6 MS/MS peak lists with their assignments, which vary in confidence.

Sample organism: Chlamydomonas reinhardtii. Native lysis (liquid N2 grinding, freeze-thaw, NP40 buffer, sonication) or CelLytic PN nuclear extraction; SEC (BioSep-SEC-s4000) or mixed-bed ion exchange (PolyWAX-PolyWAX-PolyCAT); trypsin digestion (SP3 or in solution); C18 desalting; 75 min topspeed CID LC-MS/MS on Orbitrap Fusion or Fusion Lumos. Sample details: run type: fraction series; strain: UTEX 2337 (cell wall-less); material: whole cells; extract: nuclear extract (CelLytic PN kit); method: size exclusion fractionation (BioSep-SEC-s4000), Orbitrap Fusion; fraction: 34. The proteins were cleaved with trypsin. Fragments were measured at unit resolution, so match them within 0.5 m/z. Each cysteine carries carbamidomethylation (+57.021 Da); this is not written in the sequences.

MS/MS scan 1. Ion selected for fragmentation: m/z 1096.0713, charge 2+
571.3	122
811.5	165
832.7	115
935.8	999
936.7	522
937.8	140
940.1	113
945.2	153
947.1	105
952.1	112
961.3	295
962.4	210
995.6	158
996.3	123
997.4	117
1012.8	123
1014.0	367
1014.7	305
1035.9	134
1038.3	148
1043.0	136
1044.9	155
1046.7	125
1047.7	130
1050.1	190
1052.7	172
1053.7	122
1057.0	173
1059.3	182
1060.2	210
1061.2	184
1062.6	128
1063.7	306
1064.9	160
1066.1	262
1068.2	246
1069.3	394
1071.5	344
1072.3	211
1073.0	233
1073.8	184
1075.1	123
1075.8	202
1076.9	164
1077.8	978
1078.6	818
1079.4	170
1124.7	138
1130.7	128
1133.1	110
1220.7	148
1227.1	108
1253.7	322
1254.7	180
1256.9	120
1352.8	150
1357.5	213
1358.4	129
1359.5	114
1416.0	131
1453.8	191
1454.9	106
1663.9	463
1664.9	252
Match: TVVLDPITVEEAIDALEAVGH
ID confidence: 70%
Alternatives: none
Neutral mass: 2190.128 Da
Identified fragments: 811.5 y8, 995.6 y10, 1124.7 y11, 1253.7 y12, 1352.8 y13, 1453.8 y14, 1663.9 y16, 832.7 y16^2, 996.3 y19^2, 1254.7 y12 iso1, 1454.9 y14 iso1, 1664.9 y16 iso1

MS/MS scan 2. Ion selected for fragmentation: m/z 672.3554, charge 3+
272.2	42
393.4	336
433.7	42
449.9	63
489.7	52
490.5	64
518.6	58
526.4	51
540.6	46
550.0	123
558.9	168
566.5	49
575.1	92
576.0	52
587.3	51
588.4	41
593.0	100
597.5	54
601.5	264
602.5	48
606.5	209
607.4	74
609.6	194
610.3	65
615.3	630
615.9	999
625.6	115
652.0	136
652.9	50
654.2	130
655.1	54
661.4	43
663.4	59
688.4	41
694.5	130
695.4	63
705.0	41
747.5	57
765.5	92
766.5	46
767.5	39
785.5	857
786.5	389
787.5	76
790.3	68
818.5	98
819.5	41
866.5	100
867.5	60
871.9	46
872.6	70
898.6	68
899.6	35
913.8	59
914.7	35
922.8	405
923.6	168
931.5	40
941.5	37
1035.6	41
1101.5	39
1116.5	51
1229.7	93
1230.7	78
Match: unknown
Neutral mass: 2014.044 Da

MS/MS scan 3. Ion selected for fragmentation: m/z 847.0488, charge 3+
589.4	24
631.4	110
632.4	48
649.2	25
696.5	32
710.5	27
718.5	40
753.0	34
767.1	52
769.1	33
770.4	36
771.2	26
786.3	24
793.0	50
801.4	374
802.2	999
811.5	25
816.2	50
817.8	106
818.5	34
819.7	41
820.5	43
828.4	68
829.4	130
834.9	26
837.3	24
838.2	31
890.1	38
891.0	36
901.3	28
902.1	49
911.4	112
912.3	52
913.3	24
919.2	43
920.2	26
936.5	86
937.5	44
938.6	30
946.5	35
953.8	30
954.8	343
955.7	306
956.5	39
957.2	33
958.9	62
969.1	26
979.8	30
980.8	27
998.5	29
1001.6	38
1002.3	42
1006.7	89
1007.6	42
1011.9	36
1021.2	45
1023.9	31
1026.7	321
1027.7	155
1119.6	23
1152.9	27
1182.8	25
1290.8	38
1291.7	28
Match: AYGSAKEDNPPCELCGAAMELVR via the M+1 peak
ID confidence: 98%
Alternatives: none
PTMs: only the fixed ones
Neutral mass: 2538.125 Da (M+1 peak)
Identified fragments: 718.5 y6, 1006.7 y9, 1119.6 y10, 802.2 y14^2, 936.5 b9, 828.4 y8-H2O, 829.4 y8-NH3, 937.5 b9 iso1, 1007.6 y9 iso1

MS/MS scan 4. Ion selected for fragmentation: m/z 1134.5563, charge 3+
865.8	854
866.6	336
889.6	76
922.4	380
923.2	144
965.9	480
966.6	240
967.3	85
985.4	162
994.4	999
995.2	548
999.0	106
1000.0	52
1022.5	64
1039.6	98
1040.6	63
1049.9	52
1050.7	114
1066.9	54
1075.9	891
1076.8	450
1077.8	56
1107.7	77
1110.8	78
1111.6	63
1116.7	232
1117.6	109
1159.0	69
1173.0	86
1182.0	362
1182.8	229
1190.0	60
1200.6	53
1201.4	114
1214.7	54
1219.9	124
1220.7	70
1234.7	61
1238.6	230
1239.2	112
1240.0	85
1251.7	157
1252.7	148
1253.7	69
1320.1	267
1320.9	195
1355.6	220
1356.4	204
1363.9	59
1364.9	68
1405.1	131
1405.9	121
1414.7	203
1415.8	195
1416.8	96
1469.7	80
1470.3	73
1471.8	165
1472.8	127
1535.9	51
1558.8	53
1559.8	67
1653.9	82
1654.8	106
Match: SNMMEVAYLVLYGSLPTQ[Deamidated]SQLSVFHEAVMR
ID confidence: 65%
Alternatives: SNMMEVAYLVLYGSLPTQSQ[Deamidated]LSVFHEAVMR (20%)
Neutral mass: 3400.647 Da
Identified fragments (best match): 889.6 y7, 865.8 y15^2, 922.4 y16^2, 965.9 y17^2, 994.4 y18^2, 1182.0 y21^2, 1238.6 y22^2, 1320.1 y23^2, 1355.6 y24^2, 1405.1 y25^2, 1469.7 y26^2, 1039.6 b9, 1251.7 b11, 1414.7 b12, 1471.8 b13, 1558.8 b14, 1107.7 b20^2, 1022.5 b9-NH3, 1234.7 b11-NH3, 1653.9 b15-H2O, 1075.9 y19^2 or y9, 1040.6 b9 iso1, 1252.7 b11 iso1, 1415.8 b12 iso1, 1472.8 b13 iso1

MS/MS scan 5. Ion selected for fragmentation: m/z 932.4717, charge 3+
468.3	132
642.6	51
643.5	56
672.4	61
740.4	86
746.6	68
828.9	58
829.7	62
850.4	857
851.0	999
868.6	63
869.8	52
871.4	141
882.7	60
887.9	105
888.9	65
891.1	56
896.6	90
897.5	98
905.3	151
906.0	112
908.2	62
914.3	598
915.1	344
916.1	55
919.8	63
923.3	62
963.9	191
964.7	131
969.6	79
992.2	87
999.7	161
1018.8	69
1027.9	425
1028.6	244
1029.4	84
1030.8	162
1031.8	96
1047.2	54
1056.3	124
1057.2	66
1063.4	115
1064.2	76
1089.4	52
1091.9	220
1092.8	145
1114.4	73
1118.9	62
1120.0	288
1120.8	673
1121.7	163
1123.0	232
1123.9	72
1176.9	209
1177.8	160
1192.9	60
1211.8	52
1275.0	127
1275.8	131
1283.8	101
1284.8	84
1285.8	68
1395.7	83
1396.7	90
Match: NMPVLGGAGAVPFM[Oxidation]VLGADVTHPTGAAAR via the M+2 peak
ID confidence: 80%
Alternatives: none
Neutral mass: 2794.393 Da (M+2 peak)
Identified fragments: 643.5 y7, 914.3 y18^2, 963.9 y19^2, 1027.9 y21^2, 1063.4 y22^2, 1091.9 y23^2, 1120.0 y24^2, 1176.9 y25^2, 740.4 b8, 868.6 b10, 1275.0 y27^2 or b27^2

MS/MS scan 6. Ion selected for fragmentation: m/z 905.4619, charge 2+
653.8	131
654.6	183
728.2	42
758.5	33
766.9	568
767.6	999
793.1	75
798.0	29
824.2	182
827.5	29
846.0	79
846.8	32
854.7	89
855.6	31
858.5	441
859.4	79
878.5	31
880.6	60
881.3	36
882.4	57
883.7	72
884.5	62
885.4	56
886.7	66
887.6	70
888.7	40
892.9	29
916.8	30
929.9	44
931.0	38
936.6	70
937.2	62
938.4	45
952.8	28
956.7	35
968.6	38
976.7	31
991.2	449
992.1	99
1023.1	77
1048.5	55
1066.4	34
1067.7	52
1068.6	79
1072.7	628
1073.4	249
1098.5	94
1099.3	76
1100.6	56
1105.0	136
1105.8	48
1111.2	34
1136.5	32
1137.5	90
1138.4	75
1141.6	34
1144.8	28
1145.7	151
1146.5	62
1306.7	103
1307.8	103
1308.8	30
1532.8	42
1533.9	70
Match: none found
Neutral mass: 1808.909 Da